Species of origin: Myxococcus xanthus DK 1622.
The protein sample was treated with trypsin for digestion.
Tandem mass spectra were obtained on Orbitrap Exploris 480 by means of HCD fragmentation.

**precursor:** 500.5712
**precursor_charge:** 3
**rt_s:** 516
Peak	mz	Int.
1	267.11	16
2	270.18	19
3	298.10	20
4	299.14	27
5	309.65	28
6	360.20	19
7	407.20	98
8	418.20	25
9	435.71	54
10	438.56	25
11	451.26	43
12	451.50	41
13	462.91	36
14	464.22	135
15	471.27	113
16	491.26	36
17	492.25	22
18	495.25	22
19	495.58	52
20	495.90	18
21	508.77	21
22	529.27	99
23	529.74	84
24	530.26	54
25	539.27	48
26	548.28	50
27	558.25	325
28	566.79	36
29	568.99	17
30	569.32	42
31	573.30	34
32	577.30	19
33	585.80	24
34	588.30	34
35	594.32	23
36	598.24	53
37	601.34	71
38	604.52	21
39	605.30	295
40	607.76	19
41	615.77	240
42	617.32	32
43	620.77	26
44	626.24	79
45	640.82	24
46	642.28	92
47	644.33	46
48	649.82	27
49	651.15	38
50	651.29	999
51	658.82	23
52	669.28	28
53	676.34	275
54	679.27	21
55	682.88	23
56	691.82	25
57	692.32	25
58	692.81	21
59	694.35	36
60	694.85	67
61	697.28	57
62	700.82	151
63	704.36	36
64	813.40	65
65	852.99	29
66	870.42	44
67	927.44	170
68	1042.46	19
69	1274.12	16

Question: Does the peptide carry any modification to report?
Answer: No, none.

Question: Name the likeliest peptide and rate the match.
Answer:
1. VVADGMGGHAGGGTASR (very high, 99%)

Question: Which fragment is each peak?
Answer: 491.26 -> y5; 548.28 -> y6 +G; 605.30 -> y7 +G; 676.34 -> y8 +A; 813.40 -> y9 +H; 407.20 -> y9(2+); 870.42 -> y10 +G; 435.71 -> y10(2+); 927.44 -> y11 +G; 464.22 -> y11(2+); 529.74 -> y12(2+) +M; 558.25 -> y13(2+) +G; 615.77 -> y14(2+) +D; 651.29 -> y15(2+) +A; 700.82 -> y16(2+) +V; 270.18 -> b3 +VVA; 642.28 -> y15-H2O(2+); 691.82 -> y16-H2O(2+)

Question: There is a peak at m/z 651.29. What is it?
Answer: Identity of m/z 651.29: y15(2+) - the last 15 residues (ADGMGGHAGGGTASR), charge 2+.

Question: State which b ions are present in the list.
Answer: b3.